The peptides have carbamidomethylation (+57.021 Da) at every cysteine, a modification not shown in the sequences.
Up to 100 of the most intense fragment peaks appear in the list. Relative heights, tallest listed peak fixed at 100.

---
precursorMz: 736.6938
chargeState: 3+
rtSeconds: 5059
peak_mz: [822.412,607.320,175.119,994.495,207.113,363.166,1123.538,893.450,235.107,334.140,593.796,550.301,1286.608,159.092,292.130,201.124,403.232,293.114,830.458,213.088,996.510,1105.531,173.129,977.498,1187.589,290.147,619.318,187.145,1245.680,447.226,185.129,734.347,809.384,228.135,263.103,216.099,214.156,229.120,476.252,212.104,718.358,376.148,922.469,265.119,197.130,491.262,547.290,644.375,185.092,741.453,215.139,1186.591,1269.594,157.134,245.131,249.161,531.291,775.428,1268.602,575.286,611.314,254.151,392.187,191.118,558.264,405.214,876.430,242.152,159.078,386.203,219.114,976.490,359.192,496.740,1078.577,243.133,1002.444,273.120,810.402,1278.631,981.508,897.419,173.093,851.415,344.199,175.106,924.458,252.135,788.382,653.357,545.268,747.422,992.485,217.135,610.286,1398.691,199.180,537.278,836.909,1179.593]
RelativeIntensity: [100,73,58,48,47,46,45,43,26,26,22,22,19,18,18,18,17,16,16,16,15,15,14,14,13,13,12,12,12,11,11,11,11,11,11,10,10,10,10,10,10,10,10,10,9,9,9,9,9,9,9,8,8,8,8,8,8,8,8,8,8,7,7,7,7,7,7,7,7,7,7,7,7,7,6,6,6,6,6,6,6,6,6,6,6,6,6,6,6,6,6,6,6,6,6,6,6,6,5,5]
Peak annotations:
* 175.119 = y1 +R
* 290.147 = y2 +D
* 403.232 = y3 +L
* 550.301 = y4 +F
* 607.320 = y5 +G
* 822.412 = y7 +SQ
* 893.450 = y8 +A
* 447.226 = y8++
* 994.495 = y9 +T
* 1123.538 = y10 +E
* 1286.608 = y11 +Y
* 235.107 = b2 +AY
* 363.166 = b3 +Q
* 476.252 = b4 +I
* 547.290 = b5 +A
* 809.384 = b7 +FD
* 922.469 = b8 +L
* 273.120 = y2-NH3
* 386.203 = y3-NH3
* 718.358 = y6-NH3
* 359.192 = y6-H2O++
* 876.430 = y8-NH3
* 976.490 = y9-H2O
* 1105.531 = y10-H2O
* 1268.602 = y11-H2O
* 207.113 = a2
* 157.134 = IA-CO internal
* 159.078 = AS internal
* 173.093 = TA internal
* 185.129 = IA internal
* 191.118 = AF-CO internal
* 201.124 = DL-CO internal
* 214.156 = QI-CO internal
* 216.099 = SQ internal
* 219.114 = AF internal
* 229.120 = DL internal
* 242.152 = QI internal
* 263.103 = FD internal
* 265.119 = YE-CO internal
* 292.130 = YQ internal
* 293.114 = YE internal
* 334.140 = AFD internal
* 405.214 = YQI internal
Leading candidate: AYQIAFDLYETASQGFLDR
Match probability: 0.99
Modifications: none
Formula: C101H146N24O32
Theoretical neutral mass: 2207.0535 Da
Precursor error: +2.7 ppm
Cleavages seen: 15 of 18
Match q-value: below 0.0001
Precursor neutral mass: 2207.060 Da
Stretches of unproven order: A1-Y2, F6-D7, S13-Q14

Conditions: Proteins were subjected to digestion with trypsin. MS/MS fragmentation: HCD.